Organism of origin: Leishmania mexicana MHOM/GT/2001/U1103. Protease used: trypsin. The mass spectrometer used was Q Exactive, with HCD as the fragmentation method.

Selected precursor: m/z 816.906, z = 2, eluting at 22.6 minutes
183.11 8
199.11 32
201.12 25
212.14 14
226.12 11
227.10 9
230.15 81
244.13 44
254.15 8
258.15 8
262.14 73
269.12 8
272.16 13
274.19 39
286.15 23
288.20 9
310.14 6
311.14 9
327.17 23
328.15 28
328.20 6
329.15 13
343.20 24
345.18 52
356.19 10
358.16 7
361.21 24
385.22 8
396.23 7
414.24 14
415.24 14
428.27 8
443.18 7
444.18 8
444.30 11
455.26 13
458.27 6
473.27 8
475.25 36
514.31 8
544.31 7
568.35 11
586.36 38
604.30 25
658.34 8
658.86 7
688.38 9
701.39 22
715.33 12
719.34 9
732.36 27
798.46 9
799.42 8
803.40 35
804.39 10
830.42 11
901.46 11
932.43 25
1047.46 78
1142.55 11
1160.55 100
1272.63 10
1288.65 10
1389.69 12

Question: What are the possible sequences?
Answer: SGVTKLDEAQENVDK
Estimated probability: 99%
Alternative assignments: none found

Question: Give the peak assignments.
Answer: 183.11 (int(VT-H2O)), 201.12 (int(VT)), 212.14 (int(TK-H2O)), 226.12 (b3-H2O), 230.15 (int(TK)), 244.13 (b3), 258.15 (int(GVT)), 262.14 (y2), 311.14 (int(EAQ-H2O)), 327.17 (b4-H2O), 329.15 (int(EAQ)), 343.20 (y3-H2O), 345.18 (b4), 358.16 (int(LDE)), 361.21 (y3), 455.26 (b5-H2O), 458.27 (int(TKLD)), 473.27 (b5), 475.25 (y4), 568.35 (b6-H2O), 586.36 (b6), 604.30 (y5), 701.39 (b7), 715.33 (y6-NH3), 732.36 (y6), 803.40 (y7), 830.42 (b8), 901.46 (b9), 932.43 (y8), 1047.46 (y9), 1142.55 (y10-H2O), 1160.55 (y10), 1272.63 (b12), 1288.65 (y11), 1389.69 (y12)

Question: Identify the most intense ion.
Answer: The annotation at m/z 1160.55 is y10, which stands for the last 10 residues (LDEAQENVDK), charge 1+.